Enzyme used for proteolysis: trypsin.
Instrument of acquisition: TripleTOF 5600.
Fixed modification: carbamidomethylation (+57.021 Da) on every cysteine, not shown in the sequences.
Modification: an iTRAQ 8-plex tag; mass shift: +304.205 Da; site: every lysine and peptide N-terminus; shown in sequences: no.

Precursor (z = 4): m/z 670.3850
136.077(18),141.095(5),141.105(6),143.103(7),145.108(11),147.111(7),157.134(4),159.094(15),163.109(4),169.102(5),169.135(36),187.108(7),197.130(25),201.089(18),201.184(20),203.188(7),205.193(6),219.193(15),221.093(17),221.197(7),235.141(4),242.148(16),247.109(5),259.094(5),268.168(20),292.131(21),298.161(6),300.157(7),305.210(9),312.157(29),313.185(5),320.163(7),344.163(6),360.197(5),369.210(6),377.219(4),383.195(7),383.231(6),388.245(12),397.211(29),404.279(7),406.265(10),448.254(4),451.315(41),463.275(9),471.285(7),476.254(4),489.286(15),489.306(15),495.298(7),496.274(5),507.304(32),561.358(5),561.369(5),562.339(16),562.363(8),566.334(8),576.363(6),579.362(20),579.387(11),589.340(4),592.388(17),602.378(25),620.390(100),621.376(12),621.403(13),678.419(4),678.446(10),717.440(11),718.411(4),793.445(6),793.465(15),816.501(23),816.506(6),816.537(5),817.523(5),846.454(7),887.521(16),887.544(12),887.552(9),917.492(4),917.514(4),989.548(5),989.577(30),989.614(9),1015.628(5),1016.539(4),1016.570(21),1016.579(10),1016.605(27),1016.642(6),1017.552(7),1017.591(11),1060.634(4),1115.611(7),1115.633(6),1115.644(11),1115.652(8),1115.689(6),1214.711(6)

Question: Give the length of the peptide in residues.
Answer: The peptide is 20 residues long.

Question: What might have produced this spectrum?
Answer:
- TTIPVAEVVYGALAPVDVQK - 99%

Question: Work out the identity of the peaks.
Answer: 136.077 -> immonium Y, 242.148 -> internal GAL, 305.210 -> whole tag, 313.185 -> internal GALA, 406.265 -> b1, 451.315 -> y1, 489.306 -> b2-H2O, 495.298 -> y6++, 496.274 -> internal PVAEV, 507.304 -> b2, 562.339 -> y2-NH3, 579.387 -> y2, 592.388 -> a3, 602.378 -> b3-H2O, 620.390 -> b3, 678.446 -> y3, 717.440 -> b4, 793.465 -> y4, 816.506 -> b5, 887.521 -> y14-H2O++, 887.552 -> b6, 989.577 -> y6, 1016.605 -> b7, 1060.634 -> y7, 1115.652 -> b8, 1214.711 -> b9

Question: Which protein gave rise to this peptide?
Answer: Uncharacterized protein (Ahy_A07g037359, A0A445CIH8), residues 592 to 611.

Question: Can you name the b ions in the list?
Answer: b1, b2, b3, b4, b5, b6, b7, b8 and b9.

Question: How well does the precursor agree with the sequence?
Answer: Against the calculated m/z of 670.3952, the error is -15.2 ppm.

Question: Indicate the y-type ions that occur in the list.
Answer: y1, y2, y3, y4, y6 and y7.